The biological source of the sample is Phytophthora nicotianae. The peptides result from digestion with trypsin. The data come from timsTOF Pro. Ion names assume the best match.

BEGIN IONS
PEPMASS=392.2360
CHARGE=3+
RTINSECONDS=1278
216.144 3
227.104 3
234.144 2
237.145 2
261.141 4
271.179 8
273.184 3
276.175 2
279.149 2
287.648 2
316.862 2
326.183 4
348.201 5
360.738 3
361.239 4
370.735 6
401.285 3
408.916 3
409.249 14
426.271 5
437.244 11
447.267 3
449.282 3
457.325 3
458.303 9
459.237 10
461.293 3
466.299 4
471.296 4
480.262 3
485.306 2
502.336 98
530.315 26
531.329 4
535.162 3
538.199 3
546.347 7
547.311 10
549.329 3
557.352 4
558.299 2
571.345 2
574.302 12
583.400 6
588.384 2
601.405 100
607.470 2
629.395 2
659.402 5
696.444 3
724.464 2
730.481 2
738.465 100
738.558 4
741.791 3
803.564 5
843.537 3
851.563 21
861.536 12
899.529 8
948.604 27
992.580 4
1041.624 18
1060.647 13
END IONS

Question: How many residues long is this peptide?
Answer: Number of residues: 10.

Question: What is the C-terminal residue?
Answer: Arginine, symbol R.

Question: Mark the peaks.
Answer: 601.405: y5, 738.465: y6, 502.336: y4, 948.604: y8, 530.315: y9-H2O++, 409.249: a4, 574.302: b5, 437.244: b4, 271.179: y2-NH3, 583.400: y5-H2O, 426.271: y7++, 466.299: y8-NH3++, 401.285: y3, 227.104: b2, 485.306: y4-NH3

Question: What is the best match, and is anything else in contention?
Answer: PEPLHVTIIR (99%)

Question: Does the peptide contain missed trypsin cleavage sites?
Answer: Count: 0.

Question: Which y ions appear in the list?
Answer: y3, y4, y5, y6, y7 and y8.